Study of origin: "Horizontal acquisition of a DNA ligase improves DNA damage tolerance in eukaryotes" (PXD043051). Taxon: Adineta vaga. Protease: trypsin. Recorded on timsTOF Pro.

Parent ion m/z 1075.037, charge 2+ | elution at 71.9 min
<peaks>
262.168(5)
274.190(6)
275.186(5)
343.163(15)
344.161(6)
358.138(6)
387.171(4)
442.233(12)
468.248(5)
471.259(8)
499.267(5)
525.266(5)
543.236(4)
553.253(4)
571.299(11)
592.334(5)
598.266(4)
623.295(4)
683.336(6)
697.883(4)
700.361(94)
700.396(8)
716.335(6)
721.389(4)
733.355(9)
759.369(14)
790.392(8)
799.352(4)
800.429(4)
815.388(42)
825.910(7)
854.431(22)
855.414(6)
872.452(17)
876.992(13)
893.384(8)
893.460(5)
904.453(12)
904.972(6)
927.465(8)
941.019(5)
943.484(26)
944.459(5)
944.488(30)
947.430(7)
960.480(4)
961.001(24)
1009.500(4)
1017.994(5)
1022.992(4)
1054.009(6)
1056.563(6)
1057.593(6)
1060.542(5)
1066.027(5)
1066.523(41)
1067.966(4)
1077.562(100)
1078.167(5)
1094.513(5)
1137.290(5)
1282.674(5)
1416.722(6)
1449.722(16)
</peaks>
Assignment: NDLVGAYC[Carbamidomethyl]SLLKDPEAEVR (prob. 99%)
Mods: carbamidomethylation on C8
Chemical formula: C92H149N25O32S
Theoretical neutral mass: 2148.0521 Da
Intensity explained: 51%
Measured neutral mass: 2148.059 Da
Order taken from the database: S9-L10, P14-E17, V18-R19
Interpreted peaks:
ion	m/z
y2	274.190
y6	700.361
y7	815.388
y8	943.484
y9	1056.563
y12	1416.722
y13++	790.392
y14++	825.910
y15++	854.431
y17++	960.480
y18++	1017.994
b3	343.163
b4	442.233
b7	733.355
b8	893.384
b13	1449.722
y6-NH3	683.336
y18-NH3++	1009.500
b6-NH3	553.253
b7-NH3	716.335
precursor-H2O++	1066.027
precursor-NH3++	1066.523
y8 isotope	944.488